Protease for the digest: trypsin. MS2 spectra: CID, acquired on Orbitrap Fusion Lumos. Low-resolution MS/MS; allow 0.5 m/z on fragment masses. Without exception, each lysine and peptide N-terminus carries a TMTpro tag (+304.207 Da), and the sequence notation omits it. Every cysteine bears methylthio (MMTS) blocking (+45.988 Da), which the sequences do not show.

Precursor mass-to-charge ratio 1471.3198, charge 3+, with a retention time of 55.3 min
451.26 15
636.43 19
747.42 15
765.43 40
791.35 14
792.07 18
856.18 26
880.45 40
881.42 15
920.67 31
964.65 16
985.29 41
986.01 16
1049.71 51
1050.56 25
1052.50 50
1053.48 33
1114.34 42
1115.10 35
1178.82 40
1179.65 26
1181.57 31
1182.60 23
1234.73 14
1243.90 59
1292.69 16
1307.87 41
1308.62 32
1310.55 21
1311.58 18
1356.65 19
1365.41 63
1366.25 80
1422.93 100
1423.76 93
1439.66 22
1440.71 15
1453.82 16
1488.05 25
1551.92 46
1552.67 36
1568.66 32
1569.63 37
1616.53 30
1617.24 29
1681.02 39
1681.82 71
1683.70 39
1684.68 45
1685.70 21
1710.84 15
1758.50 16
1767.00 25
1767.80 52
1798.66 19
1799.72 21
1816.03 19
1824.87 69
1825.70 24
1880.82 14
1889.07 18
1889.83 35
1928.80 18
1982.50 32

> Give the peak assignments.
451.26  y1
636.43  y3
747.42  y4-H2O
765.43  y4
791.35  b8++
856.18  b9++
880.45  y5
881.42  y5 isotope
920.67  b10++
964.65  b3 or y14++
985.29  b11++
1049.71  b12++
1052.50  y7
1053.48  y7 isotope
1114.34  b13++
1178.82  b14++
1181.57  y8
1182.60  y8 isotope
1292.69  y9-H2O
1307.87  b16++
1310.55  y9
1311.58  y9 isotope
1365.41  b17++
1422.93  b18++
1439.66  y10
1440.71  y10 isotope
1551.92  b20++
1568.66  y11
1569.63  y11 isotope
1616.53  b21++
1681.02  b22++
1683.70  y12
1684.68  y12 isotope
1710.84  b9
1767.00  b24++
1798.66  y13
1799.72  y13 isotope
1889.07  b26++

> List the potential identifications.
NLKTEEEEEEEEEEEEDDEEEEGDDEGQK
Estimated probability: 99%

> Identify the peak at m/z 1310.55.
At m/z 1310.55 the ion is y9, which denotes the last 9 residues (EEGDDEGQK), charge 1+.

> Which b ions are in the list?
b8, b9, b10, b11, b12, b13, b14, b16, b17, b18, b20, b21, b22, b24 and b26.